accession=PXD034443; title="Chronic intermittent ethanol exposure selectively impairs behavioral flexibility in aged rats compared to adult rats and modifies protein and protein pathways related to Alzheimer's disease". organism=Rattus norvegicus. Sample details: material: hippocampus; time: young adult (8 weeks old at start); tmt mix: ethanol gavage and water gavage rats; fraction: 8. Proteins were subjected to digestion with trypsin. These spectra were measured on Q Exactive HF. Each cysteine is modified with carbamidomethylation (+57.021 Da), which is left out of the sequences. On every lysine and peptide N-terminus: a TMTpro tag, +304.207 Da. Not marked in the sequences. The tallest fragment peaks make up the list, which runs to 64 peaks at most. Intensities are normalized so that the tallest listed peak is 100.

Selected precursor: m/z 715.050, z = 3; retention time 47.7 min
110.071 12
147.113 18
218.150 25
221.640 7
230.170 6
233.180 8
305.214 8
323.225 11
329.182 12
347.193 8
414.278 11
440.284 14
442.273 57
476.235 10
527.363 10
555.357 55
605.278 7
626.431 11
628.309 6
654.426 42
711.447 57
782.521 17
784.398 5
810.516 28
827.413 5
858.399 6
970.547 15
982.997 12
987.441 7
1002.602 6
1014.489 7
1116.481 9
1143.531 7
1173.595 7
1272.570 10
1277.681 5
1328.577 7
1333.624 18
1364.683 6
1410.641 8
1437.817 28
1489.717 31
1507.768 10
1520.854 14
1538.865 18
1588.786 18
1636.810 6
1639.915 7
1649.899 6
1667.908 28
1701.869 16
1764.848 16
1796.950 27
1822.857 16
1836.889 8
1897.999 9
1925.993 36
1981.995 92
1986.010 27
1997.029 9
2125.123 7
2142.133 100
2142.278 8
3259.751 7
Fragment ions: immonium H = 110.071, b1(2+) = 221.640, whole tag = 305.214, a1 = 414.278, b1 = 442.273, a2 = 527.363, b2 = 555.357, a3 = 626.431, b3 = 654.426, b4 = 711.447, a5 = 782.521, b5 = 810.516, b6 = 970.547, y7 = 1173.595, y8 = 1333.624, y10 = 1489.717, y11 = 1588.786, y12 = 1701.869
Peptide matches: {"HLVGVCYTEEEAK": 0.99}
Modifications: only the fixed ones; Elemental formula: C82[13C]14H153N19[15N]4O29S; Calculated monoisotopic mass: 2142.1276 Da; Backbone bonds with an ion: 6 of 12; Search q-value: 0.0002